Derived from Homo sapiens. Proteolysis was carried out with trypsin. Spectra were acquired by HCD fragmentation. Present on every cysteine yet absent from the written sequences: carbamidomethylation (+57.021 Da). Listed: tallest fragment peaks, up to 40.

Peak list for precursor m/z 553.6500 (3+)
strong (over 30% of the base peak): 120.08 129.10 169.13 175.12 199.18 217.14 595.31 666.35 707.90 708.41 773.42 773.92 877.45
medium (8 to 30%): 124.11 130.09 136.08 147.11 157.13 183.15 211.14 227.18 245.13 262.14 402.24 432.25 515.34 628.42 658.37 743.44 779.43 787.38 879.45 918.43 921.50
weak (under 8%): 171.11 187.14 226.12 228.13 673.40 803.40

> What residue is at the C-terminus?
Arginine, written R.

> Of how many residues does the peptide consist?
The peptide has 14 residues.

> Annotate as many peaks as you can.
y1 = 175.12; y3 = 402.24; y4 = 515.34; y5 = 628.42; y6 = 743.44; y11^2+ = 658.37; y12^2+ = 707.90; y13^2+ = 773.42; b2 = 245.13; b7 = 803.40; a2 = 217.14; y12^2+ 13C = 708.41; y13^2+ 13C = 773.92

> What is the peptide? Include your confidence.
IMVSRSEIDLLNIR (0.90)

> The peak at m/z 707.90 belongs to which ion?
The ion y12^2+ gives the peak at m/z 707.90; it corresponds to the last 12 residues (VSRSEIDLLNIR), charge 2+.

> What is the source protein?
Annexin A6 (ANXA6, P08133), residues 625 to 638.